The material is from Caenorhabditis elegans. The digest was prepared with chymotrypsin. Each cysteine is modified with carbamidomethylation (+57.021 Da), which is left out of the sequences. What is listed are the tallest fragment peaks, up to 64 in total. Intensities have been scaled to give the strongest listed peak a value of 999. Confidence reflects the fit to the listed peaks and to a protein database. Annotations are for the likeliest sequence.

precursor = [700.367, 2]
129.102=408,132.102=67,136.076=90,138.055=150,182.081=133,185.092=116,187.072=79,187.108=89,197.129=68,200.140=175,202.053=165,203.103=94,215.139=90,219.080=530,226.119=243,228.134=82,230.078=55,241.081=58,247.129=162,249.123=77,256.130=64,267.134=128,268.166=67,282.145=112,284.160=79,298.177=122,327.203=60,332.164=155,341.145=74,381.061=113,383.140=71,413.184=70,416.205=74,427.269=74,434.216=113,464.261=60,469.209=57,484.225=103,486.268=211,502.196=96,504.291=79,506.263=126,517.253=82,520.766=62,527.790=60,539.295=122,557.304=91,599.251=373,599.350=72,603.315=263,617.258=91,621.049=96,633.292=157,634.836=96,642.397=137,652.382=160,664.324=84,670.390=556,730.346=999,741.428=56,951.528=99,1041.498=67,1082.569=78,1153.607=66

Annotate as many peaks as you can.
132.102 is y1 +L | 247.129 is y2 +D | 633.292 is y6 | 730.346 is y7 +P | 486.268 is b4 | 557.304 is b5 +A | 670.390 is b6 +I | 951.528 is b9 +PPS | 1082.569 is b10 +M | 1153.607 is b11 +A | 226.119 is b2-H2O | 341.145 is b3-NH3 | 539.295 is b5-H2O | 652.382 is b6-H2O | 642.397 is a6 | 282.145 is internal PPS | 413.184 is internal PPSM | 427.269 is internal NKAI | 484.225 is internal PPSMA | 502.196 is internal PSMAD | 599.251 is internal PPSMAD

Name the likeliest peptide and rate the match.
{"KDNKAIPPSMADL": 0.99}

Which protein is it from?
Membrane insertase YidC/Oxa/ALB C-terminal domain-containing protein (oxa-1, O02207), residues 336 to 348.